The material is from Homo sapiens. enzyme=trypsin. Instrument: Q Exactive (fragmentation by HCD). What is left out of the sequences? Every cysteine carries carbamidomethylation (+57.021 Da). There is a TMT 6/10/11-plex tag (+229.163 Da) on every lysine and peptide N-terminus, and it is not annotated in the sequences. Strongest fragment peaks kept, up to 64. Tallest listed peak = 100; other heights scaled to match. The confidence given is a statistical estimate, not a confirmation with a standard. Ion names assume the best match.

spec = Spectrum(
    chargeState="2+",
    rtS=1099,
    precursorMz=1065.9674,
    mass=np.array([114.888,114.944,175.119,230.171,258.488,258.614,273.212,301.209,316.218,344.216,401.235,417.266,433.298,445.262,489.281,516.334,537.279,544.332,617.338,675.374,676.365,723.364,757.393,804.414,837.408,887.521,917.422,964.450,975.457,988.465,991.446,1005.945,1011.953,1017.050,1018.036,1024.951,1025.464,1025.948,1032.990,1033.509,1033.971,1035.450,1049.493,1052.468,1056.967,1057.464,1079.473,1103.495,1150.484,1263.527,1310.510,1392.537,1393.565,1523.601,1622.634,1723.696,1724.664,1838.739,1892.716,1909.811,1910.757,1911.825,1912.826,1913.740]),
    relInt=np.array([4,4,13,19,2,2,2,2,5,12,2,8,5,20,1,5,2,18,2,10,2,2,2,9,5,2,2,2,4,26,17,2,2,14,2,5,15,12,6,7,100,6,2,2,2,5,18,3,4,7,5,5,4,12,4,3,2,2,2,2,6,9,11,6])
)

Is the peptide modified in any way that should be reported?
Affirmative: oxidation on M11.

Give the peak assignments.
y(1)+ 175.119
y(4)+ 489.281
y(5)+ 617.338
y(9)+ 1052.468
b(1)+ 344.216
b(2)+ 445.262
b(3)+ 544.332
b(4)+ 675.374
b(5)+ 804.414
b(6)+ 964.450
b(7)+ 1079.473
y(7)-CH4SO+ 757.393
y(9)-CH4SO+ 988.465
y(9)-NH3+ 1035.450
y(10)-CH4SO+ 1103.495
y(10)-NH3+ 1150.484
y(11)-CH4SO+ 1263.527
y(11)-NH3+ 1310.510
y(13)-CH4SO+ 1523.601
a(1)+ 316.218
a(2)+ 417.266
a(3)+ 516.334
precursor-CH4SO++ 1033.971
precursor-H2O++ 1056.967
precursor-NH3++ 1057.464
cleaved tag 230.171

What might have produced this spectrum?
NTVMECDACGM[Oxidation]QQSVR
How sure: 0.99